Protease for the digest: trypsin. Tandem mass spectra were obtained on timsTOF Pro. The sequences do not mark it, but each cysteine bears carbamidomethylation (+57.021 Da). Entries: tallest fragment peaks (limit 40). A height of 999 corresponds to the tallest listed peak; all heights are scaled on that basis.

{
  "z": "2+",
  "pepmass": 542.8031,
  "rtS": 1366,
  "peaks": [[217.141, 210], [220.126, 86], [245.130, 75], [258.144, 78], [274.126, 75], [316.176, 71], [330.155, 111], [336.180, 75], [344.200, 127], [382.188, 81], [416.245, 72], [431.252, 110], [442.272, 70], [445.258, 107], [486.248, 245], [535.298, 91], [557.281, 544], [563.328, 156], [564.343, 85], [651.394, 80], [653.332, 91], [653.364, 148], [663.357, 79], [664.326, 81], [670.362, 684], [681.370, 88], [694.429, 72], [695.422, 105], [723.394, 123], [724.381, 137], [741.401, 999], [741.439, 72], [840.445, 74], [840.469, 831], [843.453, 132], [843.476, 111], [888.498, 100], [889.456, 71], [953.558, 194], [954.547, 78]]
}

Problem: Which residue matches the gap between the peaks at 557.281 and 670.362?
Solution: The gap comes to 113.081. The residue that fits is leucine or isoleucine (L/I), residue mass 113.084.

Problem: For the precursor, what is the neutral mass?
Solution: The value is 1083.592 Da, the product of (m/z − 1.00728) and 2.

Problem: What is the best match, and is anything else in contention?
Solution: MLVALASHSR
How sure: 0.99

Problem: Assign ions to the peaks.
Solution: a2+ = 217.14, b2+ = 245.13, b3+ = 344.20, y3-NH3+ = 382.19, y4+ = 486.25, y5+ = 557.28, y6-NH3+ = 653.33, y6+ = 670.36, y7-H2O+ = 723.39, y7-NH3+ = 724.38, y7+ = 741.40, y8+ = 840.47, y9+ = 953.56

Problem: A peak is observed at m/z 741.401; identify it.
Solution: m/z 741.401, ion y7+, the last 7 residues (ALASHSR), charge 1+.

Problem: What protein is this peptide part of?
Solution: ubiquitinyl hydrolase 1 (EDS130_LOCUS35255, A0A815K6B8, Adineta ricciae), residues 2190 to 2199; number of other genes with the same peptide: 8.

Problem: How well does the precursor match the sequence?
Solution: From the calculated m/z, 542.8002, an error of +5.3 ppm follows.